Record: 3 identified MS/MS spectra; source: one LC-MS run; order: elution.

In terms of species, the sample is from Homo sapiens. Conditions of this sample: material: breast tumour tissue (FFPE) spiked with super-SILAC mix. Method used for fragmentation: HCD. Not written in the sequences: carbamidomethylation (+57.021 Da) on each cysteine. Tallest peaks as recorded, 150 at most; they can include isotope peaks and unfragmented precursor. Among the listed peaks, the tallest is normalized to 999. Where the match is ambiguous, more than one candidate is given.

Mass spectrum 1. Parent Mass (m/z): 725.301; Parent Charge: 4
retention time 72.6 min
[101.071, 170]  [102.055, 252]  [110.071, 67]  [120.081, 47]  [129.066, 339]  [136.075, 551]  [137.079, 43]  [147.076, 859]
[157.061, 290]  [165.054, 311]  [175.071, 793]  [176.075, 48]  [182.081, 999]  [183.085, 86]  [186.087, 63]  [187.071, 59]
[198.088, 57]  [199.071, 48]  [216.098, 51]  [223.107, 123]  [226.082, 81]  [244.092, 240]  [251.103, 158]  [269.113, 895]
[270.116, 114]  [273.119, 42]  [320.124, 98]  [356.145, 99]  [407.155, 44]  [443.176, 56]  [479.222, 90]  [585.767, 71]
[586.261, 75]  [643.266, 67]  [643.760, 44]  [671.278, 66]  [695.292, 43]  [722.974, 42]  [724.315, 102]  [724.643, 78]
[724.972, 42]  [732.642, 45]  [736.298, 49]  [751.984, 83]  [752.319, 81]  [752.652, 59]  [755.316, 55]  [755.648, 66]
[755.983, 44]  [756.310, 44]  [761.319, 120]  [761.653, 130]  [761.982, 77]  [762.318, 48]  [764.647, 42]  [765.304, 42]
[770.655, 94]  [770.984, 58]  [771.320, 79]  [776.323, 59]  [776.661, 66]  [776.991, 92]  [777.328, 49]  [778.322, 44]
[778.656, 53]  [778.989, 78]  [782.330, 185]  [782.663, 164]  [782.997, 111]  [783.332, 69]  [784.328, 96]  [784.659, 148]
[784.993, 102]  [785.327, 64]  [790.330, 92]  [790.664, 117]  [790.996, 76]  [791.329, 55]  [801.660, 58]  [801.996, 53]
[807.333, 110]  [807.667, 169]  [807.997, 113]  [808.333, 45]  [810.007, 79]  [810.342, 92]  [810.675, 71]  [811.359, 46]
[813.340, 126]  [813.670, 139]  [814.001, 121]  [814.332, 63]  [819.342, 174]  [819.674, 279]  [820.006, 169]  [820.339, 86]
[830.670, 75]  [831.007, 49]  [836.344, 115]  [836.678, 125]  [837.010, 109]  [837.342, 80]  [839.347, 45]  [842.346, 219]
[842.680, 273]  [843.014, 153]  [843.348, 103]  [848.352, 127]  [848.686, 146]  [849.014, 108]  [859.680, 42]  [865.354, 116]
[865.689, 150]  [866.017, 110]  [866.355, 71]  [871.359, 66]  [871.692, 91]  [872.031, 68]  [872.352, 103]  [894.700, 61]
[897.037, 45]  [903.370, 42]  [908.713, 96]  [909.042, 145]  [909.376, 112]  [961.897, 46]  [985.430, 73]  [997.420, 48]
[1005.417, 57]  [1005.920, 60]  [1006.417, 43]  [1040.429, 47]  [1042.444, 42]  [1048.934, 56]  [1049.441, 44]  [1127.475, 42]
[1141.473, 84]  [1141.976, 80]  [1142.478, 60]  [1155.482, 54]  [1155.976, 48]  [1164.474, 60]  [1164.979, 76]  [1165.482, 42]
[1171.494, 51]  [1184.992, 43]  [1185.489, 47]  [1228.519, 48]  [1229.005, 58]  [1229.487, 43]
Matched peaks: 101.071 imm. Q | 102.055 imm. E | 110.071 imm. H | 120.081 imm. F | 136.075 imm. Y | 137.079 imm. Y iso1 | 147.076 a2 | 157.061 b2-H2O | 175.071 b2 | 176.075 b2 iso1 | 182.081 y1 | 183.085 y1 iso1 | 186.087 GQ internal | 187.071 GE internal | 198.088 QS-H2O internal | 216.098 QS internal | 244.092 b3-H2O | 251.103 y2-H2O | 269.113 y2 | 270.116 y2 iso1 | 273.119 SGQ internal | 356.145 y3 | 443.176 y4 | 671.278 b7 | 695.292 y21^3 | 819.342 b26^3 | 819.674 b26^3 iso1 | 820.006 b26^3 iso2 | 820.339 b26^3 iso3 | 848.352 b27^3 | 848.686 b27^3 iso1 | 849.014 b27^3 iso2 | 872.352 b10 | 908.713 y28^3 | 909.042 y28^3 iso1 | 909.376 y28^3 iso2 | 985.430 b11 | 1005.417 b21^2 | 1005.920 b21^2 iso1 | 1006.417 b21^2 iso2 | 1040.429 b22-NH3^2 | 1042.444 b12 | 1048.934 b22^2 | 1049.441 b22^2 iso1 | 1155.482 b25-H2O^2 | 1155.976 b25-H2O^2 iso1 | 1164.474 b25^2 | 1164.979 b25^2 iso1 | 1165.482 b25^2 iso2 | 1171.494 b13 | 1228.519 b26^2
Putative IDs:
* SSSSGQHGSGLGESSGFGHHESSSGQSSSY (0.99)

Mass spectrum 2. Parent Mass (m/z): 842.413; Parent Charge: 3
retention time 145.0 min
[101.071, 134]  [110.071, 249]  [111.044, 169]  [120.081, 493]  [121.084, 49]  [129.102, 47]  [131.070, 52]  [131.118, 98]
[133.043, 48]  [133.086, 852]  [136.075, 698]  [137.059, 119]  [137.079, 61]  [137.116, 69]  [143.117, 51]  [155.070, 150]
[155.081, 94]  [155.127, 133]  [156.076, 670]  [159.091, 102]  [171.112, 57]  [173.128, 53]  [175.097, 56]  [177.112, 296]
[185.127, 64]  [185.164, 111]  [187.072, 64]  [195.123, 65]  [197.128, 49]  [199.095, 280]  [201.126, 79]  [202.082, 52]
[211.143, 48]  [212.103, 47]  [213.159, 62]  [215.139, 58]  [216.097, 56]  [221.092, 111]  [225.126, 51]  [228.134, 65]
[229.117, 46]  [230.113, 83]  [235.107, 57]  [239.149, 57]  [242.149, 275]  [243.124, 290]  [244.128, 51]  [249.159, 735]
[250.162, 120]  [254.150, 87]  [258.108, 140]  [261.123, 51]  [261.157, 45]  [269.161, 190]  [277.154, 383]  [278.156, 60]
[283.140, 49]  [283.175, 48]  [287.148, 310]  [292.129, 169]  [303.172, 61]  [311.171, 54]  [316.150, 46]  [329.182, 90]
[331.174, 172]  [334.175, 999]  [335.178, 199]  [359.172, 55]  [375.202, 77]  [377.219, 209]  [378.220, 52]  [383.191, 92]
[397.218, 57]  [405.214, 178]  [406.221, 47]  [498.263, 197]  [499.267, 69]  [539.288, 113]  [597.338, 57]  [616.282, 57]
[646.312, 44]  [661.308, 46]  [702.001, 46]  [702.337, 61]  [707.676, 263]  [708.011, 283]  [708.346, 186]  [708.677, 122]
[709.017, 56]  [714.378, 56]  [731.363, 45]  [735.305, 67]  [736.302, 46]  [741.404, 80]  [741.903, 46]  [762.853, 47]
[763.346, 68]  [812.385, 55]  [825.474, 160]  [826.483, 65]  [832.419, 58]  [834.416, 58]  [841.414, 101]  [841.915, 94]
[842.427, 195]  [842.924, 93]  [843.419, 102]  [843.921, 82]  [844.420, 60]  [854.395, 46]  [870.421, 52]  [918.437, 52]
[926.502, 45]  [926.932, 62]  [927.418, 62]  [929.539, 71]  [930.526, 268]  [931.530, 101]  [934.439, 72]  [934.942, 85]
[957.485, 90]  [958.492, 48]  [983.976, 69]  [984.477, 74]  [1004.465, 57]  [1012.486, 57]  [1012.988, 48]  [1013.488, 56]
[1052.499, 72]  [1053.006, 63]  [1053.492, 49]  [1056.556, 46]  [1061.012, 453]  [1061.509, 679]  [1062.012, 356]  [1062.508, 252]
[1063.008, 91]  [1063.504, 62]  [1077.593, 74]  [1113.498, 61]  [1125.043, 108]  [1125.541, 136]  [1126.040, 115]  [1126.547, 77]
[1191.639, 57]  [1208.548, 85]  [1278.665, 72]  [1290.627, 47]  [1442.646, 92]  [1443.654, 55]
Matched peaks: 101.071 imm. Q | 110.071 imm. H | 120.081 imm. F | 121.084 imm. F iso1 | 136.075 imm. Y | 137.079 imm. Y iso1 | 156.076 y1 | 249.159 a2 | 250.162 a2 iso1 | 254.150 PGV internal | 269.161 y2 | 277.154 b2 | 278.156 b2 iso1 | 283.140 GAPG internal | 292.129 YGA internal | 311.171 VTQ-H2O internal | 329.182 VTQ internal | 334.175 b3 | 335.178 b3 iso1 | 377.219 a4 | 378.220 a4 iso1 | 383.191 PGVE internal | 397.218 y3 | 405.214 b4 | 406.221 b4 iso1 | 498.263 y4 | 499.267 y4 iso1 | 597.338 y5 | 934.439 y16^2 | 934.942 y16^2 iso1 | 983.976 y17^2 | 984.477 y17^2 iso1 | 1012.486 y18^2 | 1012.988 y18^2 iso1 | 1013.488 y18^2 iso2 | 1052.499 y19-NH3^2 | 1053.006 y19-NH3^2 iso1 | 1061.012 y19^2 | 1061.509 y19^2 iso1 | 1062.012 y19^2 iso2 | 1062.508 y19^2 iso3 | 1125.043 y21^2 | 1125.541 y21^2 iso1 | 1126.040 y21^2 iso2 | 1126.547 y21^2 iso3 | 1290.627 y11
Putative IDs:
* LYGAPGVEFMGLHQENNAVTQIH (0.99)

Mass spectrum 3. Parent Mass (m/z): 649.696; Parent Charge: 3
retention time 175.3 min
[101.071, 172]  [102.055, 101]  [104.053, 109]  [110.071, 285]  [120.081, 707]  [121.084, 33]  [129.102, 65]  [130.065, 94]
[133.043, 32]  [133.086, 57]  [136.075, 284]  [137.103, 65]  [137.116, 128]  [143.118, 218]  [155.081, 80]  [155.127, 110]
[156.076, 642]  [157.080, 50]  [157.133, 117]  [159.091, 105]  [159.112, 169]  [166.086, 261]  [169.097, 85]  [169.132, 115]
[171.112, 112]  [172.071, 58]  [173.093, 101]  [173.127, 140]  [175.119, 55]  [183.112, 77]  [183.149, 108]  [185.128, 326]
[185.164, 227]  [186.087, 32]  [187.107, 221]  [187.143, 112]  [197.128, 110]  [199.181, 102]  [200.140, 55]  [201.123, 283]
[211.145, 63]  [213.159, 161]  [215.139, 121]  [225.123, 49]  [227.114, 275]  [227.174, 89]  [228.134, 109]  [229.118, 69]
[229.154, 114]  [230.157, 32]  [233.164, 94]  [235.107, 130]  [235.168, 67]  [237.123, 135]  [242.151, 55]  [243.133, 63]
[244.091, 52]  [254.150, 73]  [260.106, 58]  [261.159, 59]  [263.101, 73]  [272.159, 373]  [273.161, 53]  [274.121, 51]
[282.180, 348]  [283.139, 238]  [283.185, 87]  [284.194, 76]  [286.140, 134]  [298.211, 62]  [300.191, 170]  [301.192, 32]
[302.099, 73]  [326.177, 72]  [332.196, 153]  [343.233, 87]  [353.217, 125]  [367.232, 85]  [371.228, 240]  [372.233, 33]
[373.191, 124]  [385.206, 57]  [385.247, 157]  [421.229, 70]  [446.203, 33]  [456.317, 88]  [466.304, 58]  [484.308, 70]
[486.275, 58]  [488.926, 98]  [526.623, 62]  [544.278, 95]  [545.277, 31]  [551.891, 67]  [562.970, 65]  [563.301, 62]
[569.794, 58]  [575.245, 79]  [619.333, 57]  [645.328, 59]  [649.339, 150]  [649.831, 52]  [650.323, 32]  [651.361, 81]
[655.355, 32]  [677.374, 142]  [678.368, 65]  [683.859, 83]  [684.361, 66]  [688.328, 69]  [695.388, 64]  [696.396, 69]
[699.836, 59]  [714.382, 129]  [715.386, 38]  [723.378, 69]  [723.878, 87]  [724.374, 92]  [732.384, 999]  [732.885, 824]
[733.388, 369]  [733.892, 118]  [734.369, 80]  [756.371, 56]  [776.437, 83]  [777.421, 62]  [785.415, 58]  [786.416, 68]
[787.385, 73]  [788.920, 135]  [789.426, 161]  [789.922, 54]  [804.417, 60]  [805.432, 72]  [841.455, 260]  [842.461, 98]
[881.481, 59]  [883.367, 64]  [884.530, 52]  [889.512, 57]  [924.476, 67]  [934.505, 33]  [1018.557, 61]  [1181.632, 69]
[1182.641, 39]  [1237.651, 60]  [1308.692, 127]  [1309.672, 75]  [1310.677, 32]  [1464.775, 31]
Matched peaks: 101.071 imm. Q | 102.055 imm. E | 110.071 imm. H | 136.075 imm. Y | 156.076 y1 | 157.080 y1 iso1 | 159.112 a2 | 169.097 b2-H2O | 187.107 b2 | 227.114 y2 | 254.150 SLA-H2O internal | 272.159 SLA internal | 273.161 SLA internal iso1 | 282.180 b3-H2O | 283.139 PGQ internal | 283.185 b3-H2O iso1 | 284.194 LVA internal | 298.211 LAL internal | 300.191 b3 | 301.192 b3 iso1 | 326.177 y3 | 343.233 a4 | 353.217 b4-H2O | 371.228 b4 | 372.233 b4 iso1 | 446.203 PGQY internal | 456.317 a5 | 466.304 b5-H2O | 484.308 b5 | 575.245 PGQYE internal | 655.355 y11^2 | 677.374 y6 | 683.859 y12^2 | 684.361 y12^2 iso1 | 688.328 PGQYEL internal | 695.388 b13-H2O^2 | 723.378 y13-H2O^2 | 723.878 y13-NH3^2 | 724.374 y13-NH3^2 iso1 | 732.384 y13^2 | 732.885 y13^2 iso1 | 733.388 y13^2 iso2 | 733.892 y13^2 iso3 | 776.437 y7 | 788.920 y14^2 | 789.426 y14^2 iso1 | 789.922 y14^2 iso2 | 889.512 y8 | 1018.557 y9 | 1181.632 y10 | 1182.641 y10 iso1 | 1309.672 y11 | 1310.677 y11 iso1
Putative IDs:
* VSLALPGQYELVHTLVAH (0.99)